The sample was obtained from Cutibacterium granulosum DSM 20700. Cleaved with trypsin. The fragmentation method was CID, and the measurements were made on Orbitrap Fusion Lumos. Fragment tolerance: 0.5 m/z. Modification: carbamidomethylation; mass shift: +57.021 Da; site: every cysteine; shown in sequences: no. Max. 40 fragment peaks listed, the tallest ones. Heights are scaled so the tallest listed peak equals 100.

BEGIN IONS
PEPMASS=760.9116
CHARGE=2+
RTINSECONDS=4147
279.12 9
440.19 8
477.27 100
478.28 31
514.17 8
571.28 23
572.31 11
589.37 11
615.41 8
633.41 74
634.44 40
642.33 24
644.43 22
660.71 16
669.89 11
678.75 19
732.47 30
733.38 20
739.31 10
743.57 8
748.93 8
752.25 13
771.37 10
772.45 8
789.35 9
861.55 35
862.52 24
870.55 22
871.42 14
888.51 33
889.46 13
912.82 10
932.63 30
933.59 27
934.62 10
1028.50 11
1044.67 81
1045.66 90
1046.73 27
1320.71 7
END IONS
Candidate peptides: {"TVGSMLAEVRPTLF": "99%"}
Modifications: none | Elemental formula: C68H113N17O20S | Monoisotopic mass: 1519.8069 Da | Mass error: +1.2 ppm | Share of listed intensity explained: 80% | Cleavages seen: 8 of 13 | Source protein: AMP-binding enzyme (H641_02718, U1GLG1) | Protein positions: 344-357 | Species: Cutibacterium granulosum | Observed mass: 1519.809 Da
Fragment annotation: 279.12 [y2]; 477.27 [y4]; 478.28 [y4 iso1]; 571.28 [b6-H2O]; 572.31 [b6-H2O iso1]; 589.37 [b6]; 615.41 [y5-H2O]; 633.41 [y5]; 634.44 [y5 iso1]; 642.33 [b7-H2O]; 732.47 [y6]; 752.25 [precursor-H2O²⁺]; 771.37 [b8-H2O]; 789.35 [b8]; 861.55 [y7]; 862.52 [y7 iso1]; 870.55 [b9-H2O]; 871.42 [b9-H2O iso1]; 888.51 [b9]; 889.46 [b9 iso1]; 932.63 [y8]; 1044.67 [b10]; 1045.66 [y9]; 1046.73 [y9 iso1]; 1320.71 [y12]